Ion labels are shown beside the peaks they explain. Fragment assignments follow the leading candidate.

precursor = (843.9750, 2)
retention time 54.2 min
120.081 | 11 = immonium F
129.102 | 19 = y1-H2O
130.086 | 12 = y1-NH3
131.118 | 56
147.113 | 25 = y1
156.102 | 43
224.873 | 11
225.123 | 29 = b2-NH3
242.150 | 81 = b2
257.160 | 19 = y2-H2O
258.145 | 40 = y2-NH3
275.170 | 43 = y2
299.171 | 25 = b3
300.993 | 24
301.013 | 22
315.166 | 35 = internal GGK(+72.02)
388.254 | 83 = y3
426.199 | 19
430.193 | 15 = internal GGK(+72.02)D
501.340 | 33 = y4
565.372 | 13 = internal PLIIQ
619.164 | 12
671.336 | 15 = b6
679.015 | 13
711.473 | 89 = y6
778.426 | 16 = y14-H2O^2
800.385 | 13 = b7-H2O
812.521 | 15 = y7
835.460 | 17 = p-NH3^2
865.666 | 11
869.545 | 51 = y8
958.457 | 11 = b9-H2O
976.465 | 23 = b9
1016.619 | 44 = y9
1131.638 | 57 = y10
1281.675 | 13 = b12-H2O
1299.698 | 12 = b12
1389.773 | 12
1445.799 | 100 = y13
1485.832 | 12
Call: LQGGK(+72.02)DFGTPLIIQK (confidence 85%) or something unlisted (confidence 15%)
PTMs: lactylation on K5
Molecular formula: C77H127N19O23
Monoisotopic mass: 1685.9352 Da
Backbone bonds with an ion: 11 of 14
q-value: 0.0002
Observed mass: 1685.935 Da
Order not fixed by the main ion series: L1-Q2, G4-K5, P10-L11

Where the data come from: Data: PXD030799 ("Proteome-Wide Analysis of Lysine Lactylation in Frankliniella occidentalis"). This one is from Frankliniella sp. BIOUG14947-G11. Experimental condition: material: whole insect; extract: anti-lactyllysine immunoaffinity enrichment. Proteolytic enzyme: trypsin. Spectra were recorded on Q Exactive HF using HCD fragmentation.